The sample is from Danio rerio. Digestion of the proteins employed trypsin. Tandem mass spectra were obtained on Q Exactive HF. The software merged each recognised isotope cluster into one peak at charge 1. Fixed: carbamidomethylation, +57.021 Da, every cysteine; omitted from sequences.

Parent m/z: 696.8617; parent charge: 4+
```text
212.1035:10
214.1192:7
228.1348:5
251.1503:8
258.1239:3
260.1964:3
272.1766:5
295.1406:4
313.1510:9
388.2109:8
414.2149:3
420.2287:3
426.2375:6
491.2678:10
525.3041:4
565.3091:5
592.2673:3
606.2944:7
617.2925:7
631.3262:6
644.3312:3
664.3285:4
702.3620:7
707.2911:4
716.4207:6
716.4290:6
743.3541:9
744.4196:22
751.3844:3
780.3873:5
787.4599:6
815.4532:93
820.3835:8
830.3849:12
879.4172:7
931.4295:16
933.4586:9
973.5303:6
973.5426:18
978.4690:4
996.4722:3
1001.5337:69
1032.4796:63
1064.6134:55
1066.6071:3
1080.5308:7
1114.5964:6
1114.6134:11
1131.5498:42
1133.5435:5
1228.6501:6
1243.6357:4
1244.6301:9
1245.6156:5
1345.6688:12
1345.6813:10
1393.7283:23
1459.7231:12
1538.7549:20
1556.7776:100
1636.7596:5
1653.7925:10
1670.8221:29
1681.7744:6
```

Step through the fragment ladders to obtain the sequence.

Precursor at m/z 696.8617 and 4+, hence neutral mass 2783.418 Da.

y ladder (C-terminus first), start = water + proton (19.018):
y2 260.1964: +241.1786 = a gap that could be K + L/I
y3 420.2287: +160.0323 = C(+57.02)
y4 491.2678: +71.0391 = A
y5 606.2944: +115.0266 = D
y6 743.3541: +137.0597 = H
y7 830.3849: +87.0308 = S
y8 931.4295: +101.0446 = T
y9 1032.4796: +101.0501 = T
y10 1131.5498: +99.0702 = V
y11 1244.6301: +113.0803 = L/I
y12 1345.6813: +101.0512 = T
y13 1459.7231: +114.0418 = N
y14 1556.7776: +97.0545 = P
y15 1670.8221: +114.0445 = N
Step from the last y ion to MH+: 1113.60 = a gap, not read here

The b series is read from the N-terminus and starts from a proton (1.007):
b2 251.1503: +250.1430 = a gap that could be H + L/I
b3 388.2109: +137.0606 = H
b 631.3262: +243.1153 = a gap that could be D + K, or G + W, or R + S
b 744.4196: +113.0934 = L/I
b 815.4532: +71.0336 = A
b 1001.5337: +186.0805 = W
b 1114.6134: +113.0797 = L/I
b 1228.6501: +114.0367 = N

The steps fix <250.1430>H<243.1153>LAWLNPNTLVTTSHDAC<241.1786>, where a mass stands for residues that they leave open. L is written for L/I.

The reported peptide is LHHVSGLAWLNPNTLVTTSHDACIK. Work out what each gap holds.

- LH: calculated 250.143, observed 250.1430
- VSG: calculated 243.122, observed 243.1153
- IK: calculated 241.179, observed 241.1786
The peptide's calculated mass is 2783.418 Da.

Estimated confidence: 99%
Fragment ions:
212.10	internal NP
228.13	internal LN
251.15	b2
258.12	internal AW
260.20	y2
295.14	y5-17^2
313.15	internal PNT
388.21	b3
414.21	internal WLN
420.23	y3
426.24	internal PNTL
491.27	y4
525.30	internal PNTLV
606.29	y5
631.33	b6
716.42	a7
743.35	y6
744.42	b7
787.46	a8
815.45	b8
830.38	y7
931.43	y8
973.54	a9
1001.53	b9
1032.48	y9
1114.61	b10
1131.55	y10
1228.65	b11
1244.63	y11
1345.68	y12
1459.72	y13
1538.75	y14-18
1556.78	y14
1653.79	y15-17
1670.82	y15